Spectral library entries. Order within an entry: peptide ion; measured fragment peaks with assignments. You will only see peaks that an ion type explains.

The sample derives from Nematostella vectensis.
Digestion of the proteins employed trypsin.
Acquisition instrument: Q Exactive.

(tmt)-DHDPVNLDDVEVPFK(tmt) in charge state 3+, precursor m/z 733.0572
620.395; 999 (y3) / 376.275; 588 (y1) /
597.281; 484 (b3) / 230.170; 469 (cleaved tag) /
907.446; 240 (b6) / 523.343; 195 (y2) /
120.081; 172 (immonium F) / 793.403; 170 (b5) /
299.144; 165 (b3++) / 694.334; 163 (b4) /
110.071; 160 (immonium H) / 625.793; 141 (b9++) /
228.133; 104 (internal NL) / 719.463; 98 (y4) /
102.055; 95 (immonium E) / 200.138; 94 (internal NL-CO) /
482.257; 90 (b2) / 765.408; 84 (a5) /
617.280; 82 (b9-NH3++) / 169.133; 81 (internal PV-CO) /
345.196; 80 (b1) / 848.505; 73 (y5) /
344.144; 71 (internal LDD) / 229.117; 69 (internal LD) /
1020.530; 67 (b7) / 879.452; 56 (a6) /
197.128; 49 (internal PV)
Confidence in the match: 99%

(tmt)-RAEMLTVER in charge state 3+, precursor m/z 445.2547
175.119; 999 (y1) / 504.277; 470 (y4) /
586.350; 385 (b3) / 931.522; 384 (b6) /
569.323; 378 (b3-NH3) / 913.510; 255 (b6-H2O) /
558.355; 246 (a3) / 104.053; 229 (immonium M) /
102.055; 211 (immonium E) / 700.363; 210 (b4-NH3) /
158.092; 204 (y1-NH3) / 830.473; 193 (b5) /
617.360; 192 (y5) / 717.389; 184 (b4) /
112.087; 175 (immonium R-NH3) / 802.480; 174 (a5) /
403.229; 166 (y3) / 689.395; 157 (a4) /
1030.589; 152 (b7) / 386.271; 140 (b1) /
903.526; 136 (a6) / 748.401; 122 (y6) /
440.281; 108 (b2-NH3) / 1159.633; 108 (b8) /
230.169; 103 (cleaved tag) / 429.313; 97 (a2) /
1002.595; 95 (a7) / 287.134; 92 (y2-NH3) /
304.160; 92 (y2) / 173.128; 86 (internal TV-CO) /
201.123; 57 (internal TV) / 948.477; 47 (y8) /
229.118; 38 (internal VE) / 813.446; 36 (b5-NH3) /
1012.580; 33 (b7-H2O) / 486.267; 32 (y4-H2O) /
386.202; 31 (y3-NH3)
Confidence in the match: 99%

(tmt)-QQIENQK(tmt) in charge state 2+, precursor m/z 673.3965
230.170; 999 (cleaved tag) / 486.287; 403 (b2) /
358.228; 381 (b1) / 664.881; 363 (parent-NH3++) /
747.418; 265 (y4) / 376.275; 261 (y1) /
618.376; 217 (y3) / 728.412; 206 (b4) /
599.370; 203 (b3) / 988.559; 182 (y6) /
330.233; 181 (a1) / 860.503; 179 (y5) /
504.333; 124 (y2) / 842.454; 101 (b5) /
970.514; 93 (b6) / 571.375; 83 (a3) /
664.390; 73 (parent-H2O++) / 458.292; 67 (a2) /
601.348; 41 (y3-NH3) / 700.414; 33 (a4)
Confidence in the match: 99%

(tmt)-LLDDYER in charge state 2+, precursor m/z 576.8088
175.119; 999 (y1) / 230.169; 886 (cleaved tag) /
686.389; 796 (b4) / 467.224; 650 (y3) /
136.075; 440 (immonium Y) / 582.249; 317 (y4) /
571.363; 295 (b3) / 343.253; 220 (b1) /
158.092; 192 (y1-NH3) / 112.087; 184 (immonium R-NH3) /
102.055; 162 (immonium E) / 849.448; 145 (b5) /
810.357; 136 (y6) / 456.337; 126 (b2) /
978.495; 94 (b6) / 315.257; 73 (a1) /
567.800; 63 (parent-H2O++)
Confidence in the match: 98%